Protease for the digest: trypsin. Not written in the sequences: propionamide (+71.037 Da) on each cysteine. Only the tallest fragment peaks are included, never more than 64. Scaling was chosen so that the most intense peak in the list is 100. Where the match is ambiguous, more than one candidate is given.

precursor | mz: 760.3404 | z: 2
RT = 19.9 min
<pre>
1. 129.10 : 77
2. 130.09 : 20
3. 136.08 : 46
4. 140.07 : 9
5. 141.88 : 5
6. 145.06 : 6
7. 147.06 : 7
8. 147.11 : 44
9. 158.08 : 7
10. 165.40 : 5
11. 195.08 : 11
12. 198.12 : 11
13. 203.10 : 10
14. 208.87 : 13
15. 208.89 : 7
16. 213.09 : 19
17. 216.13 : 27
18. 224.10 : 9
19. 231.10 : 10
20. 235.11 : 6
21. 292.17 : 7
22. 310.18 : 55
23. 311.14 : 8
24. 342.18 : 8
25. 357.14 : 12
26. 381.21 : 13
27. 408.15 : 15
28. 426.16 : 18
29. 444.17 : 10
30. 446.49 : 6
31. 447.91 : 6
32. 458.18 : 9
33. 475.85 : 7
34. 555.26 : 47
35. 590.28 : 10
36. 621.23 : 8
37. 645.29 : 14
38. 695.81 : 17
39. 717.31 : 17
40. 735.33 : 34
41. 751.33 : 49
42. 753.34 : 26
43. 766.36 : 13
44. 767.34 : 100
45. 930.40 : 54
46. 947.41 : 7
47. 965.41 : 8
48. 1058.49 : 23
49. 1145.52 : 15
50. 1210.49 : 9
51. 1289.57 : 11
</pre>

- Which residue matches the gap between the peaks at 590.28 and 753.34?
  The two peaks differ by 163.06; this matches tyrosine (Y), residue mass 163.06.

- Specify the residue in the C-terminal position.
  Residue: lysine (K).

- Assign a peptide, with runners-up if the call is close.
  1) ETGSSKYPN(+0.98)CAYK: 99%

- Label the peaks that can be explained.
  y1 +K: 147.11
y2 +Y: 310.18
y3 +A: 381.21
y4 +C: 555.26
y6 +PN(+0.98): 767.34
y7 +Y: 930.40
y8 +K: 1058.49
y9 +S: 1145.52
y11 +GS: 1289.57
y11^2: 645.29
y12^2 +T: 695.81
b2 +ET: 231.10
b6: 590.28
b7 +Y: 753.34
b9 +PN(+0.98): 965.41
b11 +CA: 1210.49
y1-18: 129.10
y1-17: 130.09
y2-18: 292.17
b2-18: 213.09
b4-18: 357.14
b5-18: 444.17
b7-18: 735.33
b9-18: 947.41
a2: 203.10
prec-18^2: 751.33
int GS: 145.06
int SK-18: 198.12
int SK: 216.13
int AY: 235.11
int PN(+0.98)CAY: 621.23
imm. Y: 136.08

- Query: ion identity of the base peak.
  m/z 767.34 corresponds to y6, i.e. the last 6 residues (PNCAYK), charge 1+.